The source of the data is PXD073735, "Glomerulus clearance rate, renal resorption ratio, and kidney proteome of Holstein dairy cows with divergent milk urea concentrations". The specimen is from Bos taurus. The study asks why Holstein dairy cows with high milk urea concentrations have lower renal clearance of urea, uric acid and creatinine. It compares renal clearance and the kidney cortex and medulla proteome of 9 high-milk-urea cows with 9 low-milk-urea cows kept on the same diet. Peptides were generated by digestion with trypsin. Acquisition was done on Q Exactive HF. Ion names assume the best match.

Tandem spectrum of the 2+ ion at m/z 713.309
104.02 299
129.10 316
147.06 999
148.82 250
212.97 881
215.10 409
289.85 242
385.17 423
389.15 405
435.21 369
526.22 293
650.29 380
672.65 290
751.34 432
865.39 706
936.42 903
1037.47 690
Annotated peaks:
435.21 → y3
650.29 → y5
751.34 → y6
865.39 → y7
936.42 → y8
1037.47 → y9
215.10 → b2
389.15 → b3
129.10 → y1-H2O
Plausible peptides:
#1 VDC[+71.0371]TANTNTC[+71.0371]NK | 0.99
PTMs: propionamide on C3 and propionamide on C10; Calculated mass: 1424.6024 Da; Share of listed intensity explained: 56%; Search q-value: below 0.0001; Protein match: Protein disulfide-isomerase A3 (PDIA3, P38657); Position in protein: 83-94; Protein's organism: Bos taurus; Observed mass: 1424.603 Da; Residues the ladder does not order: V1-D2, N8-T9, C10-K12